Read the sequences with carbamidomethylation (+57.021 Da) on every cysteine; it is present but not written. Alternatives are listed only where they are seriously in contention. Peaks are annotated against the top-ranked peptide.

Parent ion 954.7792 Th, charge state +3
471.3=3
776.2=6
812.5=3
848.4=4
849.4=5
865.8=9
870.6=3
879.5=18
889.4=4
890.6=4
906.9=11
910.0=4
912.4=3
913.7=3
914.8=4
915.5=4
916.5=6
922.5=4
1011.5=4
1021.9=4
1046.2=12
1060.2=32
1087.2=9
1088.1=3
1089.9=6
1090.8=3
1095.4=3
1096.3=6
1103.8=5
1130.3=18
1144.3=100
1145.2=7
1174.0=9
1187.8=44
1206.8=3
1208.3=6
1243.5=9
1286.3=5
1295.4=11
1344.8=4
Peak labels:
  1206.8 y(10)
  879.5 y(15) 2+
  1011.5 y(17) 2+ +TY
  1060.2 y(18) 2+ +P
  1095.4 y(19) 2+ +A
  1144.3 y(20) 2+ +P
  1187.8 y(21) 2+ +S
  1295.4 y(23) 2+ +SQ
  471.3 b(5)-H2O
Possible identities:
  SSVSQSPAPTYPSDS(+27.99)HYTSLEQNVPR	15%
  SSVSQSPAPTYPS(+27.99)DSHYTSLEQNVPR	15%
Too few site-determining ions to place the modification firmly.
Observed mass: 2861.316 Da

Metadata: Species in the dataset: Mus musculus and Rattus norvegicus. Recorded for this sample: material: brain membrane fraction; genotype: NRX3 knockout; treatment: affinity purification with anti-NRX3; method: Orbitrap Elite, CID top10. Proteins were proteolysed with trypsin. Method used for fragmentation: CID. MS2 resolution: low (0.5 m/z tolerance).